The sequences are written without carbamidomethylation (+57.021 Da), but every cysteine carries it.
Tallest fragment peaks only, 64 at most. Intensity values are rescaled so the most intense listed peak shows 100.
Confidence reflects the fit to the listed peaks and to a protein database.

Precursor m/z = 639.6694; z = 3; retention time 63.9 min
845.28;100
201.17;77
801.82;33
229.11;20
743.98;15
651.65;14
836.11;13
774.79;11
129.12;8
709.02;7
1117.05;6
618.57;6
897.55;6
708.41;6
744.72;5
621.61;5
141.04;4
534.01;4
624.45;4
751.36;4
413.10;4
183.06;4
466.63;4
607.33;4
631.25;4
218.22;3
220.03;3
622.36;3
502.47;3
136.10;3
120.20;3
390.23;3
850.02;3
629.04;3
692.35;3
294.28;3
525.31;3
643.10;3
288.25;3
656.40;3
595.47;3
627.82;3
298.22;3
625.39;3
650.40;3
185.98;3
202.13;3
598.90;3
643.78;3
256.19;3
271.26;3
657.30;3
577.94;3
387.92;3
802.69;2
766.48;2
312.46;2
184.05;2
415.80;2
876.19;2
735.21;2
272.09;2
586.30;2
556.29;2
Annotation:
y6	618.57
y8 +GV	774.79
y11 +TLK	1117.05
y13++ +AN	651.65
y15++ +AN	743.98
y16++ +D	801.82
y17++ +S	845.28
b2 +DL	229.11
b5 +SDA	502.47
y17-H2O++	836.11
a2	201.17
Peptide call: DLSDANANTLKGVVEATAK (0.99)
PTMs: none
Elemental formula: C80H137N23O31
Theoretical neutral mass: 1915.9851 Da
Matched intensity: 63%
Backbone bonds with an ion: 8 of 18
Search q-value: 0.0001
From protein: ATP synthase subunit alpha (atpA, A9W2R3)
Position in protein: 488-506
Organism: Methylorubrum extorquens
Stretches of unproven order: D1-L2, A7-N8, T9-K11, G12-V13, V14-K19

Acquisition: The origin of the sample is Methylorubrum extorquens PA1. Conditions of this sample: strain: PA1; material: bacterial cells. enzyme=trypsin. How were the spectra acquired? On Orbitrap Fusion, using HCD. MS2 resolution: low (0.5 m/z tolerance).